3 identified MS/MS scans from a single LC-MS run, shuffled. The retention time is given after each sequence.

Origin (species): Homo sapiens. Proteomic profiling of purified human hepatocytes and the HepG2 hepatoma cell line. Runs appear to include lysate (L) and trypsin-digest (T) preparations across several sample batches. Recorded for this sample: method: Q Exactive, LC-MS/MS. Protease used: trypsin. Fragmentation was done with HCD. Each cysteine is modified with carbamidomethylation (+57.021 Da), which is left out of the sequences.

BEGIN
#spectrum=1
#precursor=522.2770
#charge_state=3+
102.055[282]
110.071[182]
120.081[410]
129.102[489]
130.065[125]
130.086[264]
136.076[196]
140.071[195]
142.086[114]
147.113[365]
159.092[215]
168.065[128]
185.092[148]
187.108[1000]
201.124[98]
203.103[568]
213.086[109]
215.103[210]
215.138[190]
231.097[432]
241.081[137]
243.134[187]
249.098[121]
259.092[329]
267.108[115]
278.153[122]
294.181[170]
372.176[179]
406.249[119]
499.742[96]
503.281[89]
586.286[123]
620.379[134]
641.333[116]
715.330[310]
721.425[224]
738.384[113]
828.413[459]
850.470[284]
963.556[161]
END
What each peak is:
y1: 147.113
y2: 278.153
y3: 406.249
y5: 620.379
y6: 721.425
y7: 850.470
y8: 963.556
b2: 231.097
y1-H2O: 129.102
y1-NH3: 130.086
b2-H2O: 213.086
a2: 203.103
internal-EEL: 372.176
immonium E: 102.055
First choice: TEEELLETTLKMK (prob. 99%)
Elution time: 104.7 minutes

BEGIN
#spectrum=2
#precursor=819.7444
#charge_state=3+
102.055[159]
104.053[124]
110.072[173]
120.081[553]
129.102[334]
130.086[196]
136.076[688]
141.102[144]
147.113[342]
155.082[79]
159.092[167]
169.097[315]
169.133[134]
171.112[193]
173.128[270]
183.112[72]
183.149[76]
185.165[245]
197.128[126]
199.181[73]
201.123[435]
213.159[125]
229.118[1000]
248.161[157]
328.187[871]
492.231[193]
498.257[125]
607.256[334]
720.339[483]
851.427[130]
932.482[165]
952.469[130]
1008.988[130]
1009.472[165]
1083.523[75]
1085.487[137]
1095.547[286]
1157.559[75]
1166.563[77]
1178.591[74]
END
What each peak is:
y1: 147.113
y2: 248.161
y4: 492.231
y5: 607.256
y6: 720.339
y8: 932.482
y9: 1095.547
y17^2: 1008.988
b2: 229.118
b3: 328.187
y1-H2O: 129.102
y1-NH3: 130.086
y10-CH4SO: 1178.591
a2: 201.123
internal-PA-CO: 141.102
internal-PA: 169.097
internal-VL-CO: 185.165
internal-VL: 213.159
internal-PALTD: 498.257
immonium E: 102.055
immonium M: 104.053
immonium Y: 136.076
First choice: VEVLPALTDNYM(+15.99)YLVIDDETK (prob. 99%)
Elution time: 204.3 minutes

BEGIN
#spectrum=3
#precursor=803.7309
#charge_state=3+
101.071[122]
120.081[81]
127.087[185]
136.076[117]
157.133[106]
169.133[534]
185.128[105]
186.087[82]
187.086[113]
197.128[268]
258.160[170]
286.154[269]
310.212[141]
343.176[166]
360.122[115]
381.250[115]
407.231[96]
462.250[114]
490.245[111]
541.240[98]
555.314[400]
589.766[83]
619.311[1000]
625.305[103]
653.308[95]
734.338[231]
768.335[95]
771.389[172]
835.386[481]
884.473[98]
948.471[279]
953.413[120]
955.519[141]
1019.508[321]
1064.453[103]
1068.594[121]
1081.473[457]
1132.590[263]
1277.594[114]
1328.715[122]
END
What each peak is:
y3: 407.231
y5: 619.311
y6: 734.338
y7: 835.386
y8: 948.471
y9: 1019.508
y10: 1132.590
y12: 1328.715
b2: 286.154
b3: 343.176
b4: 490.245
b5: 653.308
b6: 768.335
b8: 953.413
b9: 1081.473
b11: 1277.594
y5-CH4SO: 555.314
y7-CH4SO: 771.389
y8-CH4SO: 884.473
y10-CH4SO: 1068.594
b9-NH3: 1064.453
a2: 258.160
a4: 462.250
internal-LA-CO: 157.133
internal-PV-CO: 169.133
internal-LA: 185.128
internal-GQ: 186.087
internal-PV: 197.128
internal-PVL: 310.212
internal-PDM(+15.99): 360.122
internal-PVLA: 381.250
immonium Q: 101.071
immonium F: 120.081
immonium Y: 136.076
First choice: VWGFYDGQQPVLAITDPDM(+15.99)IK (prob. 99%)
Elution time: 201.8 minutes